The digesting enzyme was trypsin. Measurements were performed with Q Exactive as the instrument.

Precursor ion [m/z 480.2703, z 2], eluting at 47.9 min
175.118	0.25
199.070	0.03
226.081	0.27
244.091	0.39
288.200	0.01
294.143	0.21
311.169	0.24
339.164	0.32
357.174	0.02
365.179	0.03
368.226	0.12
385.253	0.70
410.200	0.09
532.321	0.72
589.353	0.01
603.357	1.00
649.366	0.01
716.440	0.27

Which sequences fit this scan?
ENIAFPLR
Confidence: firm, 98%

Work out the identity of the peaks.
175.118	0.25 y1
199.070	0.03 ?
226.081	0.27 b2-H2O
244.091	0.39 b2
288.200	0.01 y2
294.143	0.21 ?
311.169	0.24 ?
339.164	0.32 b3-H2O
357.174	0.02 b3
365.179	0.03 ?
368.226	0.12 y3-NH3
385.253	0.70 y3
410.200	0.09 b4-H2O
532.321	0.72 y4
589.353	0.01 ?
603.357	1.00 y5
649.366	0.01 ?
716.440	0.27 y6

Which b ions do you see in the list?
b2 and b3.

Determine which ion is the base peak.
That peak, m/z 603.357, is y5: the last 5 residues (AFPLR), charge 1+.